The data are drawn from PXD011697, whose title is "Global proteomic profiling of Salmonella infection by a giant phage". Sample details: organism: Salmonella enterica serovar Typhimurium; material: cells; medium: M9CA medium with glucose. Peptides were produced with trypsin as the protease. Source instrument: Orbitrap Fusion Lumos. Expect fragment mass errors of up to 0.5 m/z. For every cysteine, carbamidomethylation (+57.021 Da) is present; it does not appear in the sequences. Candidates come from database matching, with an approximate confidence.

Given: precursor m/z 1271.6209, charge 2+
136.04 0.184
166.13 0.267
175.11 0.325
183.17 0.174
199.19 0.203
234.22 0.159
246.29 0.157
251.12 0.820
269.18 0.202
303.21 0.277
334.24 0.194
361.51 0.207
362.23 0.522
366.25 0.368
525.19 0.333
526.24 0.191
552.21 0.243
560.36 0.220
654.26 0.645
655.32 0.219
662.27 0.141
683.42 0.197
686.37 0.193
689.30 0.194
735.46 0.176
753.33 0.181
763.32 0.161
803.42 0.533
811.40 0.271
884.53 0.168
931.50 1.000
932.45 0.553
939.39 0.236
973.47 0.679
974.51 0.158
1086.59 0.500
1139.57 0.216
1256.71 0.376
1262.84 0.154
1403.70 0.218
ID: IHN(deam)GEMQQTVFGILGINEQEQR (98%)
Molecular formula: C108H172N32O37S
Calculated monoisotopic mass: 2541.2282 Da
Cleavages seen: 15 of 21
Fragment ions: {"175.11": "y1", "251.12": "b2", "303.21": "y2", "366.25": "b3", "552.21": "b5", "560.36": "y4", "683.42": "b6", "689.30": "y5", "803.42": "y6", "811.40": "b7", "939.39": "b8", "973.47": "y8", "974.51": "y8 isotope", "1086.59": "y9", "1139.57": "b10", "1256.71": "y11", "1262.84": "parent-H2O^2+", "1403.70": "y12"}